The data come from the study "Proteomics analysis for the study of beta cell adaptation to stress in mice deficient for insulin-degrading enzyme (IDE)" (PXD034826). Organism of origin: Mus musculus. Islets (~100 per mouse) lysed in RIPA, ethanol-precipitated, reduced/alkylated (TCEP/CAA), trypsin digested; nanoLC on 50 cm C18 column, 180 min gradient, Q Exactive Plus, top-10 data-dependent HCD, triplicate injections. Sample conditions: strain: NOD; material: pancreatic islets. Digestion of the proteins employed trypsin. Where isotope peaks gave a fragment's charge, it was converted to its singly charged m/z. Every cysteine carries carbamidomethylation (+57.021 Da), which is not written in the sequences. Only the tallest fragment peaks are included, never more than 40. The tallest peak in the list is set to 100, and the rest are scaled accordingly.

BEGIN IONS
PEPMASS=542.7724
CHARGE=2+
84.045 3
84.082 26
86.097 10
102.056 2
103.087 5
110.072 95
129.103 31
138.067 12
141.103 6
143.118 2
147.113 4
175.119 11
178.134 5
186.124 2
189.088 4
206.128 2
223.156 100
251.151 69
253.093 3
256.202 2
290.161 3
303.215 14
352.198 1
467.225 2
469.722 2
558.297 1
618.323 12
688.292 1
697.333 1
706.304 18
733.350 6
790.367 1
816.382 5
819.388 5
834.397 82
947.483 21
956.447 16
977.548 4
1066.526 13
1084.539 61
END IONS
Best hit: HITDEADRK
Reliability: secure, 99%
Modified residues: none
Molecular formula: C44H73N15O17
Monoisotopic mass: 1083.5309 Da
Precursor error: -0.6 ppm
Share of listed intensity explained: 82%
Backbone bonds with an ion: 6 of 8
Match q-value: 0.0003
Protein: Tropomyosin alpha-4 chain (Tpm4, Q6IRU2)
Protein's organism: Mus musculus
Neutral mass: 1083.530 Da
Residues whose order the peaks leave open: E5-D7
Peak assignments: {"y1": 147.113, "y2": 303.215, "y5": 618.323, "y6": 733.350, "y7": 834.397, "y8": 947.483, "b2": 251.151, "b3": 352.198, "b4": 467.225, "b8^2": 469.722, "y1-H2O": 129.103, "y7-H2O": 816.382, "a2": 223.156, "prec": 1084.539, "imm. E-H2O": 84.045, "imm. K-NH3": 84.082, "imm. L/I": 86.097, "imm. E": 102.056, "imm. H": 110.072}